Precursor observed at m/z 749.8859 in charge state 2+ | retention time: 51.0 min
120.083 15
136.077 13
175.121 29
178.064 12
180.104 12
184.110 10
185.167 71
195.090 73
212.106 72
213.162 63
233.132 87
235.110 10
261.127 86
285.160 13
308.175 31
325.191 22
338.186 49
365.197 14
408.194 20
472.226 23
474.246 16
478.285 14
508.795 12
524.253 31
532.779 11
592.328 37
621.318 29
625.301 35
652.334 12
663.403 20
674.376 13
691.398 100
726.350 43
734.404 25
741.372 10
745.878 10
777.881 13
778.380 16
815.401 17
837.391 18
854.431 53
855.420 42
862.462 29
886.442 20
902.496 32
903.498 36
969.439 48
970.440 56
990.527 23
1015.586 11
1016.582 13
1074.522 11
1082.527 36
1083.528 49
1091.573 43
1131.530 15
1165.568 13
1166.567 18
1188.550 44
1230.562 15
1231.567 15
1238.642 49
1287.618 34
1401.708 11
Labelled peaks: 175.121 y1 +R, 474.246 y4 +NGQ, 621.318 y5 +F, 734.404 y6 +L, 862.462 y7 +Q, 990.527 y8 +Q, 1091.573 y9 +T, 1238.642 y10 +F, 1401.708 y11 +Y, 261.127 b2 +PY, 408.194 b3 +F, 233.132 a2, 741.372 precursor-NH3^2, 120.083 immonium F, 136.077 immonium Y
Best hit: PYFTQQLFNGQR (confidence 0.99)
Chemical formula: C69H99N19O19; Monoisotopic mass: 1497.7365 Da; Error: +13.9 ppm; Bond coverage: 9 of 11; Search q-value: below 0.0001; Measured neutral mass: 1497.757 Da; Order not shown by the fragments: N9-Q11
Probable co-eluting peptide: GHIGLNVPNIM(ox)LDQTTGEYR, 3+, precursor 748.72. Ions: 195.090 b2, 308.175 b3, 338.186 y2, 365.197 b4, 478.285 b5, 524.253 y4, 592.328 b6, 625.301 y5, 691.398 b7, 726.350 y6, 902.496 b9, 969.439 y8, 1015.586 b10, 1082.527 y9

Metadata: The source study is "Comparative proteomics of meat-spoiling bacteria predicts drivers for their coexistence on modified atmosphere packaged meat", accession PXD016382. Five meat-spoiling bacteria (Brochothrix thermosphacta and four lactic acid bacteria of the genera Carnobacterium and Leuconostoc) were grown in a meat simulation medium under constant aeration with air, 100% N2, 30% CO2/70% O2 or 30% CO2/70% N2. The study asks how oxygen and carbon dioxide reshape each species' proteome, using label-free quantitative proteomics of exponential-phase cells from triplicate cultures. Conditions of this sample: material: bacterial cells; medium: meat simulation medium; time: exponential growth phase. Proteins were proteolysed with trypsin. The spectra come from Q Exactive HF-X, and fragmentation was by HCD.